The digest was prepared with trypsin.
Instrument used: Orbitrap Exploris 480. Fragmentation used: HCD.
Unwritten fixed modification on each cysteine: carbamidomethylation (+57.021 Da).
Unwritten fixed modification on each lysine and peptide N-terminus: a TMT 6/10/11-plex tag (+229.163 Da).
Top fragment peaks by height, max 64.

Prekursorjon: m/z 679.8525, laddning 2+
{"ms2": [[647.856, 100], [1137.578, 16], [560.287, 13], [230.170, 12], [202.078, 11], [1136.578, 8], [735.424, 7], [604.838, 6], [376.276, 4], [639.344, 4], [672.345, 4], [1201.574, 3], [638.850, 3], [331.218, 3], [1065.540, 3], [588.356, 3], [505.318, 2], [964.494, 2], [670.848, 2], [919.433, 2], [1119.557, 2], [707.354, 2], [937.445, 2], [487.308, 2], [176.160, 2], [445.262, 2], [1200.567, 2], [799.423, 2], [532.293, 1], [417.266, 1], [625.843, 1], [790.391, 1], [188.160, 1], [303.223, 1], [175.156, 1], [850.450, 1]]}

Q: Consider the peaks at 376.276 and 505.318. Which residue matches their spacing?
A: The residue mass of glutamate (E) is 129.043, which matches the gap of 129.042.

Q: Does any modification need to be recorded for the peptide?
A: Yes, it is modified: oxidation on M5.

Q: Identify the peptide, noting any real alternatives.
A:
  TNDFM[Oxidation]EK - 0.99

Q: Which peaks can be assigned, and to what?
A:
376.276	y1
505.318	y2
799.423	y4
331.218	b1
445.262	b2
560.287	b3
707.354	b4
487.308	y2-H2O
588.356	y3-CH4SO
735.424	y4-CH4SO
850.450	y5-CH4SO
964.494	y6-CH4SO
790.391	b5-CH4SO
919.433	b6-CH4SO
303.223	a1
417.266	a2
532.293	a3
647.856	parent-CH4SO²⁺
670.848	parent-H2O²⁺
230.170	whole tag